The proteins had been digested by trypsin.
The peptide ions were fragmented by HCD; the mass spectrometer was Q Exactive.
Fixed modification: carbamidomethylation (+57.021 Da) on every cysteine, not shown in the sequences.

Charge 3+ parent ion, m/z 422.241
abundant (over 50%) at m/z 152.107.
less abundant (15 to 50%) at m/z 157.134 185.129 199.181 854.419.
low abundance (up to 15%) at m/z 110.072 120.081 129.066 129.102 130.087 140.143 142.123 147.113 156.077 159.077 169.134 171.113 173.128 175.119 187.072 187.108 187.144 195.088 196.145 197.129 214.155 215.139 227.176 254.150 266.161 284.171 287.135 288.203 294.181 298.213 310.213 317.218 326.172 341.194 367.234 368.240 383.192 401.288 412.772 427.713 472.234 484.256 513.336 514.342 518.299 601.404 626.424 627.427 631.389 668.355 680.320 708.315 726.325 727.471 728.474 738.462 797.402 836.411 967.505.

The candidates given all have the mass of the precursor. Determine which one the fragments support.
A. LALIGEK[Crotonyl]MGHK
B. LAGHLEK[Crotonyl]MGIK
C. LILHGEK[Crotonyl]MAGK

Option A: LALIGEK[Crotonyl]MGHK.

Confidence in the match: 0.99
Peak annotations: 110.072 = H immonium, 129.102 = y1-H2O+, 130.087 = y1-NH3+, 147.113 = y1+, 157.134 = a2+, 185.129 = b2+, 266.161 = y2-H2O+, 284.171 = y2+, 298.213 = b3+, 326.172 = y5-NH3++, 341.194 = y3+, 383.192 = internal GEK[Crotonyl], 427.713 = y7++, 472.234 = y4+, 484.256 = y8++, 668.355 = y5+, 797.402 = y6+, 836.411 = y7-H2O+, 854.419 = y7+, 967.505 = y8+